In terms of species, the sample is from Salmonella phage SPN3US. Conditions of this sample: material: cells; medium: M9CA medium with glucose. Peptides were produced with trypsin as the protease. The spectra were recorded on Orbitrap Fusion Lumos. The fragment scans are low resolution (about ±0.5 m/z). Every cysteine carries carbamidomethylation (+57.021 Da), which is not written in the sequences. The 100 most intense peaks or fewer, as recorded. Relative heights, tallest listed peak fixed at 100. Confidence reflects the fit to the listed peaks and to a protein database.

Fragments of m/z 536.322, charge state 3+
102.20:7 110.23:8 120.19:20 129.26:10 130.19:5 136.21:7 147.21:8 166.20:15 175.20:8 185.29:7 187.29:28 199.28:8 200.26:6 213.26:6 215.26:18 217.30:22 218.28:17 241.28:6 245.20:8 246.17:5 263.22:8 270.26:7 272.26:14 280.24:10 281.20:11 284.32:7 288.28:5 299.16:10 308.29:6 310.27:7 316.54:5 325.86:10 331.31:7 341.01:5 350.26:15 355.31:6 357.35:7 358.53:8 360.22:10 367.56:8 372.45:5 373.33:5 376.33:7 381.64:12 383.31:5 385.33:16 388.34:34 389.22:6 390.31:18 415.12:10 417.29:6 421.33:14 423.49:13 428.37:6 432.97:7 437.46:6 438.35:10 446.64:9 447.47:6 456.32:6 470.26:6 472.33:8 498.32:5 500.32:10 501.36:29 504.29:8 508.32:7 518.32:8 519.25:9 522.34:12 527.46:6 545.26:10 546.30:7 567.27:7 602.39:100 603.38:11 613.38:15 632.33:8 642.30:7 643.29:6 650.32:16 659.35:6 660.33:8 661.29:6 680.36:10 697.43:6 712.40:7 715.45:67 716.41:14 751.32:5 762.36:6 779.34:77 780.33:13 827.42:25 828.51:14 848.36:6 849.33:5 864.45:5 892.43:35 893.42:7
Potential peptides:
#1 VLHATQELITLGLAK [0.99]
Elemental formula: C73H127N19O21 | Calculated monoisotopic mass: 1605.9454 Da | Bond coverage: 12 of 14 | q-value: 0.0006 | Residues whose order the peaks leave open: V1-L2, L13-A14
Peak annotations:
602.39: y6
779.34: b7
715.45: y7
892.43: b8
388.34: y4
501.36: y5
390.31: b7++
650.32: b6
166.20: y3++
350.26: b3
716.41: y7 isotope
421.33: b4
780.33: b7 isotope
522.34: b5
603.38: y6 isotope
415.12: y8++
325.86: b6++
446.64: b8++
358.53: y7++
147.21: y1
632.33: b6-H2O
110.23: immonium H
504.29: b5-H2O
893.42: b8 isotope
331.31: y3
389.22: y4 isotope
213.26: b2